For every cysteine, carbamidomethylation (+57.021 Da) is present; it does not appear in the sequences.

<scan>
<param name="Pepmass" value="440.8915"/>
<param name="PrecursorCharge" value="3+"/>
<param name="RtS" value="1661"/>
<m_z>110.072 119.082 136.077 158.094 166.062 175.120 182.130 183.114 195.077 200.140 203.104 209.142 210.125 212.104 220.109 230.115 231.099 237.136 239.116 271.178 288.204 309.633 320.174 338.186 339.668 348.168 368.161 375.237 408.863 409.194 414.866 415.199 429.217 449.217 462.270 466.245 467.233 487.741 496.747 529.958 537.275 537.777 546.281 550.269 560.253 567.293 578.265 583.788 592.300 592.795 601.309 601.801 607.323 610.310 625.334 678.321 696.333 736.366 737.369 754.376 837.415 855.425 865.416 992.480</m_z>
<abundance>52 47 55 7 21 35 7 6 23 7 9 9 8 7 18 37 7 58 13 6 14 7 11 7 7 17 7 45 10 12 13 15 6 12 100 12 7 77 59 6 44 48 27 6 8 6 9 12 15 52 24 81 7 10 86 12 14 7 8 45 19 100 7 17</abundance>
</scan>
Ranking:
* TQVHTEYSSLR, 0.99
Mods: none; Formula: C56H89N17O20; Precursor error: +4.3 ppm; Share of listed intensity explained: 78%; Protein match: 4-hydroxyphenylpyruvate dioxygenase (HPD, P32754); Species: Homo sapiens; Neutral mass: 1319.653 Da
Fragment matches: [(462.270, "y4"), (855.425, "y7"), (625.334, "y5"), (601.801, "y10-NH3^2"), (487.741, "y8-H2O^2"), (496.747, "y8^2"), (237.136, "int VH"), (136.077, "immonium Y"), (110.072, "immonium H"), (537.777, "y9-H2O^2 iso1"), (754.376, "y6"), (375.237, "y3"), (537.275, "y9-H2O^2"), (230.115, "b2"), (175.120, "y1"), (546.281, "y9^2"), (601.309, "y10-H2O^2"), (837.415, "y7-H2O"), (992.480, "y8"), (288.204, "y2"), (696.333, "b6"), (239.116, "int HT"), (466.245, "b4"), (449.217, "b4-NH3"), (678.321, "b6-H2O"), (320.174, "int VHT-H2O"), (610.310, "y10^2"), (209.142, "int VH-CO"), (203.104, "int TE-CO"), (338.186, "int VHT"), (736.366, "y6-H2O"), (607.323, "y5-H2O"), (158.094, "y1-NH3"), (212.104, "b2-H2O"), (231.099, "int TE"), (339.668, "b6-H2O^2"), (368.161, "int HTE"), (550.269, "b5-NH3"), (567.293, "b5"), (271.178, "y2-NH3")]

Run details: Sample: Homo sapiens. Peptide fragmentation: HCD.